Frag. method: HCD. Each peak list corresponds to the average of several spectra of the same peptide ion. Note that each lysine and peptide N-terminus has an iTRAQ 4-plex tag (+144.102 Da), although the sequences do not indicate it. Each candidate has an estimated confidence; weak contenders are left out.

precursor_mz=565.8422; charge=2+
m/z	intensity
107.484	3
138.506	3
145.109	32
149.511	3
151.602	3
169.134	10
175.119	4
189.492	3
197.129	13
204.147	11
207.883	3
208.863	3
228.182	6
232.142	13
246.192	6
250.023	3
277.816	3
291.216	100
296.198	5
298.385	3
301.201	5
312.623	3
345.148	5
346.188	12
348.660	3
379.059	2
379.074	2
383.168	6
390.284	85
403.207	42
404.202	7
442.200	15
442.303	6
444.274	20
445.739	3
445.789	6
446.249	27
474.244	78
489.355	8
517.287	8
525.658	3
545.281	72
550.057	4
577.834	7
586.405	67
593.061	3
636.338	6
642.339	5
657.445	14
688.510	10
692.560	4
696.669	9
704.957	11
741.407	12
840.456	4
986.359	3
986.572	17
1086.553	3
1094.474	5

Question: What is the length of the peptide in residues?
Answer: 10 amino acid residues.

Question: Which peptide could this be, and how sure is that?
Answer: SGGGAAPVVK
How sure: almost certain, 99%

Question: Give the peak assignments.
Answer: tag ion (145.109), internal PV-CO (169.134), internal PV (197.129), a1 (204.147), b1 (232.142), y1 (291.216), internal PVV (296.198), b3 (346.188), y2 (390.284), b4 (403.207), a5 (446.249), b5 (474.244), y3 (489.355), a6 (517.287), b6 (545.281), y4 (586.405), b7 (642.339), y5 (657.445), b8 (741.407)

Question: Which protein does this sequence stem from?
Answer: Auxin-induced in root cultures protein 12 (AIR12, Q94BT2), residues 102 to 111.